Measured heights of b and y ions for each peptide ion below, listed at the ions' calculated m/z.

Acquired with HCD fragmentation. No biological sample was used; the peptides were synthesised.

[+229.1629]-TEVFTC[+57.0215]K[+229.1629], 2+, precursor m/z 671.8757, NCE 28
331.2179	60	b1
376.2757	50	y1
460.2605	100	b2
536.3064	40	y2
559.3289	86	b3
637.3541	59	y3
706.3973	46	b4
784.4225	83	y4
807.4450	25	b5
883.4909	62	y5
967.4756	14	b6
1012.5335	38	y6

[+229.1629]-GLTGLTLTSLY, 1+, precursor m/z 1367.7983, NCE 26
400.2757	14	b2
501.3234	14	b3
558.3448	8	b4
671.4290	45	b5
772.4766	50	b6
885.5607	80	b7
986.6083	91	b8
1073.6404	75	b9
1186.7245	100	b10

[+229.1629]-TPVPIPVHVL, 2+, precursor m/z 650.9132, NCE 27
231.1703	1	y2
331.2179	8	b1
368.2292	22	y3
467.2976	3	y4
527.3391	9	b3
535.8316	100	b8^2
564.3504	18	y5
585.3658	77	b9^2
737.4759	28	b5
774.4872	2	y7
933.5970	21	b7
970.6084	3	y9

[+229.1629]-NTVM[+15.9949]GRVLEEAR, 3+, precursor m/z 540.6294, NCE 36
175.1190	36	y1
246.1561	100	y2
309.1663	1	y5^2
344.2131	9	b1
375.1987	13	y3
445.2608	25	b2
452.7473	5	b6^2
465.2618	7	y8^2
502.2814	1	b7^2
504.2412	14	y4
544.3292	23	b3
558.8235	2	b8^2
617.3253	22	y5
623.3448	12	b9^2
638.8375	2	y11^2
687.8661	26	b10^2
716.3937	22	y6
723.3846	6	b11^2
748.3861	2	b5

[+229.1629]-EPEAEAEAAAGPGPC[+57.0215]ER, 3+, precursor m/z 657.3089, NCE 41
175.1190	36	y1
281.1261	4	y4^2
304.1616	4	y2
358.1632	21	y6^2
359.2128	42	b1
386.6740	2	y7^2
456.2656	6	b2
464.1922	4	y3
561.2449	19	y4
585.3082	48	b3
618.2664	27	y5
656.3453	58	b4
715.3192	51	y6
772.3406	54	y7
785.3879	100	b5
843.3777	29	y8
856.4250	40	b6
914.4149	13	y9
985.4676	23	b7
1056.5046	5	b8
1114.4946	2	y11
1127.5417	3	b9

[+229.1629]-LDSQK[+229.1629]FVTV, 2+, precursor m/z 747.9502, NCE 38
219.1339	8	y2
318.2024	2	y3
343.2543	17	b1
458.2812	45	b2
515.8185	53	b5^2
545.3132	49	b3
589.3527	100	b6^2
638.8869	72	b7^2
673.3718	16	b4
689.4108	30	b8^2
822.5287	8	y5
950.5872	11	y6
1030.6298	2	b5
1037.6193	9	y7
1152.6462	6	y8
1177.6981	3	b6

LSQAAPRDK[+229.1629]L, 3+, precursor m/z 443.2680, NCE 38
132.1019	2	y1
201.1234	9	b2
380.7476	2	y4^2
429.2740	25	y5^2
464.7925	24	y6^2
489.3598	16	y2
500.3111	65	y7^2
564.3403	48	y8^2
598.8511	9	b9^2
604.3867	7	y3
607.8564	100	y9^2
857.5406	2	y5
928.5778	1	y6

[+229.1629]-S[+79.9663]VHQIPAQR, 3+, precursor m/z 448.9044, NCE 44
175.1190	78	y1
236.1373	6	y4^2
317.1516	17	b3^2
374.2146	17	y3
381.1809	9	b4^2
397.1686	21	b1
471.2674	100	y4
584.3515	15	y5
633.2959	16	b3
712.4100	4	y6

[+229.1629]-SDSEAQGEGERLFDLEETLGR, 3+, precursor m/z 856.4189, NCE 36
175.1190	38	y1
232.1404	9	y2
317.2022	8	b1
345.2245	6	y3
432.2292	35	b2
446.2722	26	y4
519.2612	7	b3
575.3148	21	y5
648.3038	29	b4
674.8646	14	y11^2
688.3180	19	b11^2
704.3574	8	y6
719.3409	23	b5
744.8600	2	b12^2
767.8966	41	y13^2
817.4414	81	y7
832.4179	6	y14^2
847.3995	22	b6
860.9286	6	y15^2
875.9077	100	b14^2
904.4210	14	b7
924.9579	4	y16^2
932.4683	34	y8
960.4765	23	y17^2
996.9710	28	b16^2
1024.9978	3	y18^2
1033.4635	24	b8
1061.4923	29	b17^2
1068.5138	38	y19^2
1079.5367	23	y9
1090.4850	10	b9
1112.0161	14	b18^2
1126.0273	6	y20^2
1168.5582	8	b19^2
1192.6208	20	y10
1197.0690	23	b20^2
1219.5276	10	b10

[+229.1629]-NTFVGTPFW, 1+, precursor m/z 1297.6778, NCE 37
205.0972	3	y1
344.2131	35	b1
352.1656	7	y2
445.2608	70	b2
449.2183	8	y3
592.3292	100	b3
691.3976	52	b4
748.4191	60	b5
849.4668	19	b6

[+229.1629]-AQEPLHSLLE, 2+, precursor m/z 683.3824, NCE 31
261.1445	6	y2
301.2073	2	b1
429.2659	5	b2
453.2558	55	b6^2
496.7718	100	b7^2
553.3138	29	b8^2
558.3085	25	b3
598.3195	7	y5
609.8558	21	b9^2
655.3613	10	b4
768.4453	79	b5
808.4564	2	y7
905.5042	11	b6
992.5363	3	b7

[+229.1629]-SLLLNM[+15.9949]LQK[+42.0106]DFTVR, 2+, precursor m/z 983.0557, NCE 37
175.1190	56	y1
274.1874	9	y2
317.2022	73	b1
375.2350	8	y3
430.2863	100	b2
522.3035	100	y4
543.3704	96	b3
637.3304	13	y5
656.4544	46	b4
770.4974	42	b5
807.4359	10	y6
917.5328	6	b6
935.4945	8	y7
1030.6168	3	b7
1048.5786	12	y8
1158.6754	2	b8

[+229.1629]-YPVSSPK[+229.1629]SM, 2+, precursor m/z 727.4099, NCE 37
393.2336	86	b1
490.2863	10	b2
531.2968	2	y8^2
589.3547	13	b3
594.3483	5	y3
609.3683	6	b7^2
652.8843	4	b8^2
676.3867	14	b4
691.4010	84	y4
763.4188	15	b5
778.4330	27	y5
865.4651	46	y6
964.5335	13	y7
1061.5863	100	y8